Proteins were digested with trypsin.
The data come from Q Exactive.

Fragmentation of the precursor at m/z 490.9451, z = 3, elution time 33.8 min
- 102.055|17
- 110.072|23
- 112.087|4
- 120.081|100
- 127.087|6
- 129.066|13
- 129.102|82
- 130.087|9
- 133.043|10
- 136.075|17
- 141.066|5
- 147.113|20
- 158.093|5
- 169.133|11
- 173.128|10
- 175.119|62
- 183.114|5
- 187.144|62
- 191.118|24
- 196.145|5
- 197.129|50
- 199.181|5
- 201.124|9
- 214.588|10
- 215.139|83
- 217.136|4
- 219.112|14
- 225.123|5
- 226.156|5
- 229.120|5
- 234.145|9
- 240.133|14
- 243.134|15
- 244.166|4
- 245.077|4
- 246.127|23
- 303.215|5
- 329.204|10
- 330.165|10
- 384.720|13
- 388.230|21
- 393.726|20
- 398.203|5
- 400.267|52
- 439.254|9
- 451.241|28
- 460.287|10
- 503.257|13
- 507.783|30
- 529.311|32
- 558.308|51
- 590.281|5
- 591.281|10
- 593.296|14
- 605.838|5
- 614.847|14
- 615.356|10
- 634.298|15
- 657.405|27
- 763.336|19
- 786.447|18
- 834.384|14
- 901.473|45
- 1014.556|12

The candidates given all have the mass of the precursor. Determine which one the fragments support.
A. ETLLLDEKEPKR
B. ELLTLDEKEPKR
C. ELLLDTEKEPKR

B
The matched b and y ions number 12 for A, 15 for B and 11 for C.

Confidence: very strong
Assigned peaks: a(2) 215.14 | y(1) 175.12 | y(3) 400.27 | y(9)(2+) 558.31 | y(7) 901.47 | y(4) 529.31 | y(8)(2+) 507.78 | y(7)(2+) 451.24 | y(5) 657.41 | y(6)(2+) 393.73 | y(6) 786.45 | a(1) 102.06 | b(2) 243.13 | y(10)(2+) 614.85 | y(6)-H2O(2+) 384.72 | y(8) 1014.56 | int TLD 330.17 | y(5)(2+) 329.20 | int LD-CO 201.12 | b(4)-H2O 439.25 | y(10)-H2O(2+) 605.84 | b(2)-H2O 225.12 | int LD 229.12 | y(2) 303.22 | int PK 226.16 | y(1)-NH3 158.09 | immonium R-NH3 112.09 | int DE 245.08